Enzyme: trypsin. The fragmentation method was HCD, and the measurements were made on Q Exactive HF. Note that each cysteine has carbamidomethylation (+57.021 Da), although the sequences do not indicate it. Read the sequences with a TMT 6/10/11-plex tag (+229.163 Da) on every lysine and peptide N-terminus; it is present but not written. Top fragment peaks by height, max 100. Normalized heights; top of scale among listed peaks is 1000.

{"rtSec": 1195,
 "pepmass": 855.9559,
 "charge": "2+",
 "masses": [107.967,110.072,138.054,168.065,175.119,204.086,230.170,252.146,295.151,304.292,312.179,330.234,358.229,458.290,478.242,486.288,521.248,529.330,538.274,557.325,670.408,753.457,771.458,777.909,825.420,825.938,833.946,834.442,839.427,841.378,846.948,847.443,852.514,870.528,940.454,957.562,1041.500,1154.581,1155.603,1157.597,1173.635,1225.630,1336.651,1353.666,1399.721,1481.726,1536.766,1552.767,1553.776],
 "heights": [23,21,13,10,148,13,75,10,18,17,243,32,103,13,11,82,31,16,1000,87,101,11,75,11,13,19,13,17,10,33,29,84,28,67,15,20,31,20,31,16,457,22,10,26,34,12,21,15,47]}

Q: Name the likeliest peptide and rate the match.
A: QQALTVSTDPEHR
Certainty: 99%
Next best: -

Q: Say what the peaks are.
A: 110.072 imm(H), 175.119 y1, 230.170 intact tag, 295.151 y2-17, 312.179 y2, 330.234 a1, 358.229 b1, 458.290 a2, 486.288 b2, 521.248 y9^2, 529.330 a3, 538.274 y4, 557.325 b3, 670.408 b4, 771.458 b5, 841.378 y7, 846.948 prec-18^2, 847.443 prec-17^2, 852.514 b6-18, 870.528 b6, 940.454 y8, 957.562 b7, 1041.500 y9, 1154.581 y10, 1173.635 b9, 1225.630 y11, 1336.651 y12-17, 1353.666 y12, 1399.721 b11

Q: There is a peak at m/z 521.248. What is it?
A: Peak m/z 521.248 -> y9^2: the last 9 residues (TVSTDPEHR), charge 2+.

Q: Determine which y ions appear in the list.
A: y1, y2, y4, y7, y8, y9, y10, y11 and y12.

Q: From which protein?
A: Coatomer subunit beta' (Copb2, O35142), residues 632 to 644.

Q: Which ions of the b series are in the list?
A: b1, b2, b3, b4, b5, b6, b7, b9 and b11.